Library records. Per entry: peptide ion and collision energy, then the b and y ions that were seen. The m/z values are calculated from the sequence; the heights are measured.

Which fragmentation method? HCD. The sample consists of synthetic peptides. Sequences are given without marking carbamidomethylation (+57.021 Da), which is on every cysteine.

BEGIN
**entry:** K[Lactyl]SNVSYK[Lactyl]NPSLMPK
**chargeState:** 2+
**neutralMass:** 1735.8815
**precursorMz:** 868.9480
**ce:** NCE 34
- 147.113 32 = y1
- 244.166 88 = y2
- 288.155 69 = b2
- 375.206 36 = y3
- 402.198 100 = b3
- 488.290 8 = y4
- 501.267 47 = b4
- 575.322 4 = y5
- 588.299 4 = b5
- 672.375 70 = y6
- 751.362 7 = b6
- 786.418 38 = y7
- 951.478 5 = b7
- 986.534 29 = y8
- 1065.521 9 = b8
- 1149.597 33 = y9
- 1236.629 100 = y10
- 1335.698 17 = y11
- 1449.741 14 = y12
- 1536.773 10 = y13
END

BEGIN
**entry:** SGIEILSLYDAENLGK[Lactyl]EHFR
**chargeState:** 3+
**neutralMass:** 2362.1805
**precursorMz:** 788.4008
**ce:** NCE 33
- 145.061 8 = b2
- 175.119 36 = y1
- 258.145 55 = b3
- 322.187 19 = y2
- 387.187 70 = b4
- 423.217 3 = y6(2+)
- 459.246 29 = y3
- 479.759 3 = y7(2+)
- 500.271 20 = b5
- 536.780 4 = y8(2+)
- 588.289 23 = y4
- 601.302 4 = y9(2+)
- 613.356 6 = b6
- 636.820 17 = y10(2+)
- 694.334 11 = y11(2+)
- 775.865 31 = y12(2+)
- 788.405 90 = y5
- 832.407 13 = y13(2+)
- 845.426 100 = y6
- 875.923 29 = y14(2+)
- 932.465 23 = y15(2+)
- 958.510 31 = y7
- 989.007 5 = y16(2+)
- 1053.529 6 = y17(2+)
- 1072.553 57 = y8
- 1201.596 43 = y9
- 1272.633 44 = y10
- 1387.660 51 = y11
- 1550.723 37 = y12
- 1663.807 6 = y13
- 1750.839 9 = y14
END

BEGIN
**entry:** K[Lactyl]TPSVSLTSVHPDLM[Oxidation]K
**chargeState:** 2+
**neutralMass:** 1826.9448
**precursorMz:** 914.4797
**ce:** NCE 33
- 147.113 69 = y1
- 294.148 34 = y2
- 302.171 50 = b2
- 619.312 86 = y5
- 756.371 41 = y6
- 763.898 99 = y14(2+)
- 1043.519 90 = y9
- 1526.788 100 = y14
END

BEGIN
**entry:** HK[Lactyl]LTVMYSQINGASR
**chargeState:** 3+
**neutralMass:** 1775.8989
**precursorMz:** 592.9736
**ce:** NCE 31
- 175.119 15 = y1
- 252.630 1 = y5(2+)
- 262.151 10 = y2
- 276.661 2 = b4(2+)
- 309.172 1 = y6(2+)
- 326.195 2 = b5(2+)
- 333.188 7 = y3
- 338.182 29 = b2
- 390.210 30 = y4
- 391.715 5 = b6(2+)
- 416.717 1 = y8(2+)
- 451.266 9 = b3
- 473.247 4 = b7(2+)
- 498.249 2 = y9(2+)
- 504.252 100 = y5
- 516.763 4 = b8(2+)
- 552.314 12 = b4
- 563.769 1 = y10(2+)
- 617.337 79 = y6
- 637.334 1 = b10(2+)
- 651.382 50 = b5
- 694.356 1 = b11(2+)
- 722.866 3 = b12(2+)
- 745.395 28 = y7
- 782.423 82 = b6
- 801.901 1 = b14(2+)
- 832.427 40 = y8
- 945.486 15 = b7
- 995.490 17 = y9
- 1032.518 3 = b8
- 1126.531 3 = y10
- 1160.577 9 = b9
- 1225.599 1 = y11
- 1273.661 1 = b10
END